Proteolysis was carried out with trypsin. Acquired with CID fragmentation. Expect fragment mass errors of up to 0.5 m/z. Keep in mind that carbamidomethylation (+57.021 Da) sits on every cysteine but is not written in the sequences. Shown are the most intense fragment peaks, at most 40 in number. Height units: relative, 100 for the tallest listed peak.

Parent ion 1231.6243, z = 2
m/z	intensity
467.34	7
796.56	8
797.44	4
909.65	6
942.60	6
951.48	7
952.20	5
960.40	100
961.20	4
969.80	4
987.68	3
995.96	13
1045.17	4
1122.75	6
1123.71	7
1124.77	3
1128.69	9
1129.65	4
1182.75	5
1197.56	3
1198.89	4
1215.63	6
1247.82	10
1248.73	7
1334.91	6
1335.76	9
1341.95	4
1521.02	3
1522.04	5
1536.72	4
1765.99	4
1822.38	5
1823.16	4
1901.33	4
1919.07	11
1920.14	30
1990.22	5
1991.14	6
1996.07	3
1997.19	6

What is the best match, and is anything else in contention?
VNCVAPGPFWSPLQISGGQPQSK(+8.01) 99%

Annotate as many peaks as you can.
467.34 (y4), 796.56 (y8), 797.44 (y8 isotope), 909.65 (y9), 942.60 (b9), 960.40 (y18++), 995.96 (y19++), 1045.17 (y20++), 1128.69 (b10), 1129.65 (b10 isotope), 1197.56 (b11-H2O), 1215.63 (b11), 1247.82 (y12), 1248.73 (y12 isotope), 1334.91 (y13), 1521.02 (y14), 1536.72 (b14-NH3), 1919.07 (y18), 1990.22 (y19), 1991.14 (y19 isotope), 1996.07 (b19)

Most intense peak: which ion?
For m/z 960.40, the assignment is y18++: the last 18 residues (PGPFWSPLQISGGQPQSK), charge 2+.

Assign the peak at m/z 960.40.
m/z 960.40 = y18++; the last 18 residues (PGPFWSPLQISGGQPQSK), charge 2+.

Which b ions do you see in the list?
b9, b10, b11 and b19.